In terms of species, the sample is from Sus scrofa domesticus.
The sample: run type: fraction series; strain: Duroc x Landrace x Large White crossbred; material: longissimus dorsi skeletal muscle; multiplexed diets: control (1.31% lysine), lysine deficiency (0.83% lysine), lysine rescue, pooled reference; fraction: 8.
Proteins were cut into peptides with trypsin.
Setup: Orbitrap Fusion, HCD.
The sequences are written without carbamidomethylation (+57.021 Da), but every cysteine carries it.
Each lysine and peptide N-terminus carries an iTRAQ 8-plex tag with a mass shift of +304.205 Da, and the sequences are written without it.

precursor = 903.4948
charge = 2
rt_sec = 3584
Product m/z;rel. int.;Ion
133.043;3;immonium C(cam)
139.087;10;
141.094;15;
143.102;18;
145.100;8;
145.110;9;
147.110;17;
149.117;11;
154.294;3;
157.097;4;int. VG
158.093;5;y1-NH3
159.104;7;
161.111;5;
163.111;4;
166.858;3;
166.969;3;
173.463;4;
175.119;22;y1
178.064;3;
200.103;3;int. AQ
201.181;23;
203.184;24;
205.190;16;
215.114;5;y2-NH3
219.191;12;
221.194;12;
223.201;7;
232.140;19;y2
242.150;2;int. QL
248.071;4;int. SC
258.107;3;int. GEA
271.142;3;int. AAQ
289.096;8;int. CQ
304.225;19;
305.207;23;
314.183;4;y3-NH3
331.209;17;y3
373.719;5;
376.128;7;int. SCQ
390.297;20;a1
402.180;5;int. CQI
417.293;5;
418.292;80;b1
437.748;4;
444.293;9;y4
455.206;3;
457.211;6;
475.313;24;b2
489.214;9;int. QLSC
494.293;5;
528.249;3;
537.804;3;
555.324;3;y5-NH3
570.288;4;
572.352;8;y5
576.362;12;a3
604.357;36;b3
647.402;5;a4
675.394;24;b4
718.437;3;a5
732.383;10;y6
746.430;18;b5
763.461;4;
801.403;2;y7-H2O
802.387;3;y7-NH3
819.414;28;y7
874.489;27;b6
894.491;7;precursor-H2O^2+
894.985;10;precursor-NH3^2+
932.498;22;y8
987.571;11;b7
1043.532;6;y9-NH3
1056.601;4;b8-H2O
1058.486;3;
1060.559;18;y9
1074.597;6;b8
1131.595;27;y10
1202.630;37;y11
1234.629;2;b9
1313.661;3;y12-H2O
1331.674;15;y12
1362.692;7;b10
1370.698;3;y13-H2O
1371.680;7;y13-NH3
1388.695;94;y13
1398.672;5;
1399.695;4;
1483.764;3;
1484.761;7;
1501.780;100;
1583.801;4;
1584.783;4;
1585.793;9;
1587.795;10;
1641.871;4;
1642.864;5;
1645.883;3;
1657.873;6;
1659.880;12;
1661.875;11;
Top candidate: LGEAAQLSCQIVGR
Confidence: high, 99%
Could also be: none
Modified residues: only the fixed ones
Bonds covered: 13 of 13
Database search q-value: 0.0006
Residues whose order the peaks leave open: none